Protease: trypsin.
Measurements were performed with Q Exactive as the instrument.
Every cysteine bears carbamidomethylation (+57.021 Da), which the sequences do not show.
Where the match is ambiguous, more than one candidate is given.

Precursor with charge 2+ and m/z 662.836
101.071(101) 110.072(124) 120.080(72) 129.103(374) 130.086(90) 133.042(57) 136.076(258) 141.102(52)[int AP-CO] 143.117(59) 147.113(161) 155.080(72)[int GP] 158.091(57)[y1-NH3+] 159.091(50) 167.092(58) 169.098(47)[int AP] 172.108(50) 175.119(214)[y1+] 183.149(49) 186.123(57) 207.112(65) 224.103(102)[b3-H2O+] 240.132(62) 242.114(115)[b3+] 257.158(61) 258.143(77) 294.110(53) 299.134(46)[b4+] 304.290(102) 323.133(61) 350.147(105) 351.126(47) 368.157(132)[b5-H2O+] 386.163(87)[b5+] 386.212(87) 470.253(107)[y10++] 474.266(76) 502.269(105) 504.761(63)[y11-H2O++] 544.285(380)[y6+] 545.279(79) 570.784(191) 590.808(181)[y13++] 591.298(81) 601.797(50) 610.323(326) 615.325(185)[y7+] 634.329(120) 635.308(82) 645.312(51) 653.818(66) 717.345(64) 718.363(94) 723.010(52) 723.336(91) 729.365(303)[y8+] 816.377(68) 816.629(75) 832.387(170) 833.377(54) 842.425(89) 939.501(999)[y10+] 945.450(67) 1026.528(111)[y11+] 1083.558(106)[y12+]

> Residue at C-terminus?
R, arginine.

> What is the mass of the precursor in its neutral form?
Computed: 1323.657 Da. Method: (m/z − 1.00728) × 2.

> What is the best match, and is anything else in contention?
SGPGSPLNAPSGAGR (99%)

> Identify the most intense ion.
The peak at m/z 939.501 comes from y10+, that is, the last 10 residues (PLNAPSGAGR), charge 1+.

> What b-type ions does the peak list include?
b3, b4 and b5.

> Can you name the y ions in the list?
y1, y6, y7, y8, y10, y11, y12 and y13.

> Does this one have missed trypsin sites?
None present.